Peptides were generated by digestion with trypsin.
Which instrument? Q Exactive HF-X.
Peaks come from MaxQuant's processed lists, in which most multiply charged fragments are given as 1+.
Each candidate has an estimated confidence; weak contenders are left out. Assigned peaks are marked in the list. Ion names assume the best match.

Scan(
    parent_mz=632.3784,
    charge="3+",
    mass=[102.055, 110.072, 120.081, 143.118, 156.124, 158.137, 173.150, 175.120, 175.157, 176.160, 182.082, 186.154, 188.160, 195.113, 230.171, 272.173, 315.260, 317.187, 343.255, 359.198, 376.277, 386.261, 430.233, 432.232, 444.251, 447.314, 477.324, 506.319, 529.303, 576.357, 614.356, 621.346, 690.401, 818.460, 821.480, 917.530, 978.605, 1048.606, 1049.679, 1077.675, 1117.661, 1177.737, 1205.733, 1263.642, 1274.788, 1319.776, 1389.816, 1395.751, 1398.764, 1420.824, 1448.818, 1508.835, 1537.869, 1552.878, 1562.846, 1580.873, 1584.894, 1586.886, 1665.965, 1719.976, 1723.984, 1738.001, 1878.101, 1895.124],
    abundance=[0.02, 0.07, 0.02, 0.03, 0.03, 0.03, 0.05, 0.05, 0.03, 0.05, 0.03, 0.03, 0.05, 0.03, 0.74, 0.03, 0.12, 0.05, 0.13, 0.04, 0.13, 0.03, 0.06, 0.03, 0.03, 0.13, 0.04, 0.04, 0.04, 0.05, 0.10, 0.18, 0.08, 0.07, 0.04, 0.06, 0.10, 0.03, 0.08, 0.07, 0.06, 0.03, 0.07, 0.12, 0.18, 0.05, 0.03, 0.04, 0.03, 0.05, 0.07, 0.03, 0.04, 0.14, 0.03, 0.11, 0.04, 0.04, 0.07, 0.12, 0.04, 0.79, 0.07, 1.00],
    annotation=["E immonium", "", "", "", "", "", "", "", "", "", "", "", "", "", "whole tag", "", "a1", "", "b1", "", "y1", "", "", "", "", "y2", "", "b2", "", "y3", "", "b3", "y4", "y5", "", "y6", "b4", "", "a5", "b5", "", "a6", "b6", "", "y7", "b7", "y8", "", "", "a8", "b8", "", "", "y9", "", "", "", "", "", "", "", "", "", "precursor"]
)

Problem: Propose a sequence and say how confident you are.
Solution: (tmt)-IYDK(tmt)VQNEAK(tmt) [99%]

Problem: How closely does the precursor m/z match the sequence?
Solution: Error +0.1 ppm vs. calculated m/z 632.3784.

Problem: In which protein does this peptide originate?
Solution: Long-chain-fatty-acid--CoA ligase 5 (ACSL5, Q9ULC5), residues 358 to 367.

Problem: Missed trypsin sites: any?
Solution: 1 altogether: after K4.

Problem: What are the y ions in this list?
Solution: y1, y2, y3, y4, y5, y6, y7, y8 and y9.